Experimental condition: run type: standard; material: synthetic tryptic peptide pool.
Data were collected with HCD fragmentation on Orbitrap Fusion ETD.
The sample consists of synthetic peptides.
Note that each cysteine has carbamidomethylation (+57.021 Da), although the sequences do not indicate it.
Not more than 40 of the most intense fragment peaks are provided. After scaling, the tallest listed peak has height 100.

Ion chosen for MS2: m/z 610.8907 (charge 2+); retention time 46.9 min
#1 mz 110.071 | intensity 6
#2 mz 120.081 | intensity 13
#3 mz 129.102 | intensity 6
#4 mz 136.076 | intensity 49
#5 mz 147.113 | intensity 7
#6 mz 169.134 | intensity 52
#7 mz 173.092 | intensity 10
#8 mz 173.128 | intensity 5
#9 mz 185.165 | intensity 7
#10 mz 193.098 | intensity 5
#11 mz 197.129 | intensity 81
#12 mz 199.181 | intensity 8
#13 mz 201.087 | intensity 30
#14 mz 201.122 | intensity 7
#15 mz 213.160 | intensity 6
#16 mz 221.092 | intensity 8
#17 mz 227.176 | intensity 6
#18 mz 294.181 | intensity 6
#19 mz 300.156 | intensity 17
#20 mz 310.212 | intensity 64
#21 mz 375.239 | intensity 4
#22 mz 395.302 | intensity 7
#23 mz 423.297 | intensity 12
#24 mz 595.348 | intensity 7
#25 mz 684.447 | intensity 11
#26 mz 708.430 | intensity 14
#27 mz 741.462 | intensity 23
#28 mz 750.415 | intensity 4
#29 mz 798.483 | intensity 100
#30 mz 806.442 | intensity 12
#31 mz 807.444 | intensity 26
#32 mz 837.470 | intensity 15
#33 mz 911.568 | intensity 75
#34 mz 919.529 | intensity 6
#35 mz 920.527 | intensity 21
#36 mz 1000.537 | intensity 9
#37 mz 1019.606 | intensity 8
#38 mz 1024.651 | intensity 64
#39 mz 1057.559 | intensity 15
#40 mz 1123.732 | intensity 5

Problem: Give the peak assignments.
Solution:
y3 +SLR: 375.239
y6 +PVI: 684.447
y7 +G: 741.462
y8 +G: 798.483
y9 +L: 911.568
y10 +I: 1024.651
b2 +PV: 197.129
b3 +I: 310.212
b4 +L: 423.297
a2: 169.134
a4: 395.302
internal-IS-CO: 173.128
internal-VI-CO: 185.165
internal-IL-CO: 199.181
internal-IS: 201.122
internal-VI: 213.160
internal-IL: 227.176

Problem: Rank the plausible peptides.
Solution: PVILGGPVISLR
Certainty: almost certain

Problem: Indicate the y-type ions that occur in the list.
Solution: y3, y6, y7, y8, y9 and y10.